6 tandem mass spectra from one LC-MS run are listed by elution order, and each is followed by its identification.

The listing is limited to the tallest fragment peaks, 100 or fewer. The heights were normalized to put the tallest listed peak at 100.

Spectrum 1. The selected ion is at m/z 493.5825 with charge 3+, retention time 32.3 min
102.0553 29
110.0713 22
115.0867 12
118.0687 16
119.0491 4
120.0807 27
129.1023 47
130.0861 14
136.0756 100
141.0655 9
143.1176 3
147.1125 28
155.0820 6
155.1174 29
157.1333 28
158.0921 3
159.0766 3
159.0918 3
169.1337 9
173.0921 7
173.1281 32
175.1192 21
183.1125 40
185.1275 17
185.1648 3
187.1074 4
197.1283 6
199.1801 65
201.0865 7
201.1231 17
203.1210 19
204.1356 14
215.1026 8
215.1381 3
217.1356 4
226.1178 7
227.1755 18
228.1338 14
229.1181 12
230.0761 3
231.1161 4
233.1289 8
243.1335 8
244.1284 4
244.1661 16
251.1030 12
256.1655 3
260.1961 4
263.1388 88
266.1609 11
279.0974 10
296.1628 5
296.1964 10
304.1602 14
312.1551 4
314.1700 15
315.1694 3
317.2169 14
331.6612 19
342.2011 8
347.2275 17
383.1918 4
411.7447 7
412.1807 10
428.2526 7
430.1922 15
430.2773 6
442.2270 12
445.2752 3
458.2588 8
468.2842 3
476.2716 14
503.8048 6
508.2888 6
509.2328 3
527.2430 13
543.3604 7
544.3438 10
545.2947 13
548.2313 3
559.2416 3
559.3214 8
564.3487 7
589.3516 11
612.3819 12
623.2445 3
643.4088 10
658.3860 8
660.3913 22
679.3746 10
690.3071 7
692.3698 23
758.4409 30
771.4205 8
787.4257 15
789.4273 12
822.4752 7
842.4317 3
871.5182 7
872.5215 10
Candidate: ADKDPYEALESLK (0.99)
Calculated monoisotopic mass: 1477.7300 Da | Error: -3.0 ppm
Fragment annotation: {"136.0756": "immonium Y", "129.1023": "y1-H2O", "102.0553": "immonium E", "147.1125": "y1", "660.3913": "y6", "347.2275": "y3", "430.1922": "b4", "314.1700": "internal EAL", "130.0861": "y1-NH3", "476.2716": "y4", "527.2430": "b5", "789.4273": "y7", "589.3516": "y5", "412.1807": "b4-H2O", "771.4205": "y7-H2O", "458.2588": "y4-H2O", "690.3071": "b6", "260.1961": "y2", "159.0766": "a2", "509.2328": "b5-H2O"}
Another precursor seems to contribute: LLDVVQIGK/2 at m/z 492.81, with y2 204.1356, b2 227.1755, y3 317.2169, b3 342.2011, y4 445.2752, y5 544.3438, y6 643.4088, y7 758.4409, y8 871.5182

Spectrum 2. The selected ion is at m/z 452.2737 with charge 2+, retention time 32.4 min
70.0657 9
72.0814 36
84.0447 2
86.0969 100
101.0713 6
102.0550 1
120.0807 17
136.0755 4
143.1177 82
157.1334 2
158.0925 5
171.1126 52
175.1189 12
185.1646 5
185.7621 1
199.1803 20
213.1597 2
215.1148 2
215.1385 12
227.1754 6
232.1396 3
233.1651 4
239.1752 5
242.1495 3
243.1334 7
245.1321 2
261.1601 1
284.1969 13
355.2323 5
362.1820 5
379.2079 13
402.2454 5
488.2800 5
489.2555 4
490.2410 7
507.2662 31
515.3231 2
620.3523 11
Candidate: AVLLQFGR (0.99)
Calculated monoisotopic mass: 902.5338 Da | Error: -1.0 ppm
Fragment annotation: {"86.0969": "immonium L/I", "143.1177": "a2", "171.1126": "b2", "72.0814": "immonium V", "507.2662": "y4", "199.1803": "internal LL-CO", "120.0807": "immonium F", "284.1969": "b3", "379.2079": "y3", "175.1189": "y1", "620.3523": "y5", "490.2410": "y4-NH3", "101.0713": "immonium Q", "227.1754": "internal LL", "185.1646": "internal VL-CO", "158.0925": "y1-NH3", "355.2323": "internal LLQ", "362.1820": "y3-NH3", "489.2555": "y4-H2O", "232.1396": "y2", "242.1495": "internal LQ", "215.1148": "y2-NH3", "84.0447": "immonium Q-NH3", "213.1597": "internal VL"}

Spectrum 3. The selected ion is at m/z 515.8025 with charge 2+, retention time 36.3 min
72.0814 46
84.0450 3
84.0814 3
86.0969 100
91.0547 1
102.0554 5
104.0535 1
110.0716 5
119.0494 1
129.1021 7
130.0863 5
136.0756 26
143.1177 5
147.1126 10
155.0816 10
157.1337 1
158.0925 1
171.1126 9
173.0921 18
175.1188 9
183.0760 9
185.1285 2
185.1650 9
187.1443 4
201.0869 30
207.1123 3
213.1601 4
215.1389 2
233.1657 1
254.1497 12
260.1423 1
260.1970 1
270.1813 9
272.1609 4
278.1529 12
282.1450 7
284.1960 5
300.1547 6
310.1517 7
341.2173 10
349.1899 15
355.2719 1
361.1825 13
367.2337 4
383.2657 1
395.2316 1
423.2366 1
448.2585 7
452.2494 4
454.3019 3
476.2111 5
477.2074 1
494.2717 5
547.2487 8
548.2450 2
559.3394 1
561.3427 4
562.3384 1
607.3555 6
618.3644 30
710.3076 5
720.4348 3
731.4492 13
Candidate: EAVLGLVAMK (0.99)
Calculated monoisotopic mass: 1029.5893 Da | Error: +1.2 ppm
Fragment annotation: {"86.0969": "immonium L/I", "72.0814": "immonium V", "618.3644": "y6", "201.0869": "b2", "173.0921": "a2", "349.1899": "y3", "731.4492": "y7", "278.1529": "y2", "147.1126": "y1", "341.2173": "internal AVLG", "183.0760": "b2-H2O", "270.1813": "internal VLG", "171.1126": "internal AV", "185.1650": "internal VL-CO", "129.1021": "y1-H2O", "448.2585": "y4", "282.1450": "b3-H2O", "300.1547": "b3", "143.1177": "internal AV-CO", "284.1960": "internal AVL", "130.0863": "y1-NH3", "102.0554": "a1", "561.3427": "y5", "452.2494": "b5-H2O", "213.1601": "internal VL", "272.1609": "a3", "84.0450": "immonium E-H2O", "84.0814": "immonium K-NH3", "383.2657": "internal VLGL", "395.2316": "b4-H2O", "260.1423": "y2-H2O", "104.0535": "immonium M"}
Another precursor seems to contribute: TAHIALLLYADGER/3 at m/z 514.95, with y1 175.1188, b3 310.1517, y3 361.1825, b4 423.2366, y4 476.2111, b5 494.2717, y5 547.2487, b6 607.3555, y6 710.3076, b7 720.4348

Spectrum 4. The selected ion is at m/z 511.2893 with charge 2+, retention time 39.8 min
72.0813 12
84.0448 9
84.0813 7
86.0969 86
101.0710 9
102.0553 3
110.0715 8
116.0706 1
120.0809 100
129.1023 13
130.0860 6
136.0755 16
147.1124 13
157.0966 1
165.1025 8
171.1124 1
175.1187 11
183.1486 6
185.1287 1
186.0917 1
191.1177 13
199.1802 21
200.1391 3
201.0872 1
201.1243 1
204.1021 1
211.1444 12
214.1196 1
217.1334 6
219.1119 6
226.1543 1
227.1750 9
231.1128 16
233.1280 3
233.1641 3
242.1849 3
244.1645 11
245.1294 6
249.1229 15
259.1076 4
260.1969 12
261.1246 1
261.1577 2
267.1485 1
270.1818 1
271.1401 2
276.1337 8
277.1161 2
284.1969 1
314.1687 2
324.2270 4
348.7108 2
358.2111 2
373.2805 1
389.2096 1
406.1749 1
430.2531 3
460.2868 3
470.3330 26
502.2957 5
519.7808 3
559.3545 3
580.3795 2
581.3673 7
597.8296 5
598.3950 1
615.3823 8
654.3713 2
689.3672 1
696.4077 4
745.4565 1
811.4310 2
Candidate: EFFQPLLK (0.99)
Calculated monoisotopic mass: 1020.5644 Da | Error: -0.4 ppm
Fragment annotation: {"120.0809": "immonium F", "86.0969": "immonium L/I", "470.3330": "y4", "199.1802": "internal LL-CO", "249.1229": "a2", "129.1023": "y1-H2O", "147.1124": "y1", "260.1969": "y2", "211.1444": "internal PL", "227.1750": "internal LL", "101.0710": "immonium Q", "84.0448": "immonium E-H2O", "276.1337": "internal FQ", "84.0813": "immonium K-NH3", "581.3673": "y5-NH3", "183.1486": "internal PL-CO", "130.0860": "y1-NH3", "259.1076": "b2-H2O", "324.2270": "internal PLL", "102.0553": "a1", "242.1849": "y2-H2O", "277.1161": "b2", "406.1749": "b3-H2O", "373.2805": "y3", "598.3950": "y5", "745.4565": "y6"}

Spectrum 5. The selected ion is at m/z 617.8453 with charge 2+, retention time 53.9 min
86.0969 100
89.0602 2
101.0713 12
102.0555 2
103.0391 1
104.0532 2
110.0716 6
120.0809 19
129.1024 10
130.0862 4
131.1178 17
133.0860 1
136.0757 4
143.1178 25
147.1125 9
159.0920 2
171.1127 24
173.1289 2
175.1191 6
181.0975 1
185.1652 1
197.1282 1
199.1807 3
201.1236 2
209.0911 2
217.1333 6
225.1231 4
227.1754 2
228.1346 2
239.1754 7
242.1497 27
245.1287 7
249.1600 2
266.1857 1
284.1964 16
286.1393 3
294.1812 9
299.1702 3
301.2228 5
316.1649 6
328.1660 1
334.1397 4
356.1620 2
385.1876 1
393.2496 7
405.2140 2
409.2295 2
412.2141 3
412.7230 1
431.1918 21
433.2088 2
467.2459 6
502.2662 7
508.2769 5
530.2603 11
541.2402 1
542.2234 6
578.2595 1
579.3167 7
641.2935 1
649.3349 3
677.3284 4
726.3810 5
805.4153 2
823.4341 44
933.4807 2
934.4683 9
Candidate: GLLQPFADVFK (0.99)
Calculated monoisotopic mass: 1233.6758 Da | Error: +0.2 ppm
Fragment annotation: {"86.0969": "immonium L/I", "823.4341": "y7", "242.1497": "internal LQ", "143.1178": "a2", "171.1127": "b2", "431.1918": "internal PFAD", "120.0809": "immonium F", "284.1964": "b3", "101.0713": "immonium Q", "530.2603": "internal PFADV", "129.1024": "y1-H2O", "294.1812": "y2", "934.4683": "y8-NH3", "147.1125": "y1", "579.3167": "y5", "245.1287": "internal PF", "393.2496": "y3", "217.1333": "internal PF-CO", "316.1649": "internal PFA", "467.2459": "y8-H2O 2+", "726.3810": "y6", "508.2769": "y4", "677.3284": "internal PFADVF", "334.1397": "internal FAD", "130.0862": "y1-NH3", "199.1807": "internal LL-CO", "286.1393": "internal ADV", "433.2088": "internal FADV", "933.4807": "y8-H2O", "227.1754": "internal LL", "266.1857": "b3-H2O"}

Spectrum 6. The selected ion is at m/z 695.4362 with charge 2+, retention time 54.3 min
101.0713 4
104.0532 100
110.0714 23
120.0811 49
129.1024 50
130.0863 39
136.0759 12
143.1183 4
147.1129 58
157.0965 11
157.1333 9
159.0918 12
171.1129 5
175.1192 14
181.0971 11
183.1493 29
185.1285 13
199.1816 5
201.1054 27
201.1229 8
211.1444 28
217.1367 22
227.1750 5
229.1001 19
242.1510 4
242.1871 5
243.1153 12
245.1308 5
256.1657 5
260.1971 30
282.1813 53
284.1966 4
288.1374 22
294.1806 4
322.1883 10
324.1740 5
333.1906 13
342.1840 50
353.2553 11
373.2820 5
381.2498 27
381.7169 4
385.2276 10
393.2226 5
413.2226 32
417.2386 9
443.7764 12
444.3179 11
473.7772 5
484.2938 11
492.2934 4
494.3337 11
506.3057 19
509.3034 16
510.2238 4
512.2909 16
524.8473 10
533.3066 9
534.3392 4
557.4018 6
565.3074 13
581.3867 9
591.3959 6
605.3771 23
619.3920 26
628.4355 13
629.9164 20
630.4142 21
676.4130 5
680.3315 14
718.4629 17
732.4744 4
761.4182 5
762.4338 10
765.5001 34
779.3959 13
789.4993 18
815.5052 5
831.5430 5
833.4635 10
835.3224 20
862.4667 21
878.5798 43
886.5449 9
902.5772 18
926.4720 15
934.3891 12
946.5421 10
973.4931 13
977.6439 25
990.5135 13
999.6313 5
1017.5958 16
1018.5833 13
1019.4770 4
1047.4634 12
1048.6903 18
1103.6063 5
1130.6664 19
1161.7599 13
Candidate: MPLAVLHALALIK (0.99)
Calculated monoisotopic mass: 1388.8578 Da | Error: +0.1 ppm
Fragment annotation: {"104.0532": "immonium M", "147.1129": "y1", "282.1813": "internal PLA", "129.1024": "y1-H2O", "342.1840": "b3", "878.5798": "y8", "130.0863": "y1-NH3", "765.5001": "y7", "413.2226": "b4", "260.1971": "y2", "183.1493": "internal PL-CO", "211.1444": "internal PL", "381.2498": "internal PLAV", "201.1054": "a2", "977.6439": "y9", "110.0714": "immonium H", "630.4142": "y12 2+ isotope", "629.9164": "y12 2+", "229.1001": "b2", "1130.6664": "b11", "1048.6903": "y10", "1017.5958": "b10", "509.3034": "b10 2+", "512.2909": "b5", "1161.7599": "y11", "185.1285": "internal LA", "628.4355": "y6", "444.3179": "y4", "494.3337": "internal PLAVL", "484.2938": "a5", "322.1883": "internal LHA", "762.4338": "b7", "946.5421": "b9", "524.8473": "y10 2+", "385.2276": "a4", "833.4635": "b8", "417.2386": "b8 2+", "157.1333": "internal LA-CO", "581.3867": "y11 2+", "557.4018": "y5", "324.1740": "b3-H2O", "393.2226": "internal HALA", "256.1657": "internal ALA", "473.7772": "b9 2+", "242.1871": "y2-H2O", "373.2820": "y3", "171.1129": "internal AV", "227.1750": "internal LI", "199.1816": "internal LI-CO", "143.1183": "internal AV-CO", "381.7169": "b7 2+", "284.1966": "internal LAV"}
Another precursor seems to contribute: GVMLQTLDSLWK/2 at m/z 695.87, with b2 157.0965, b3 288.1374, y2 333.1906, y4 533.3066, y6 761.4182, y7 862.4667, y9 1103.6063

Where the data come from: Proteins were proteolysed with trypsin. Instrument for these spectra: Q Exactive.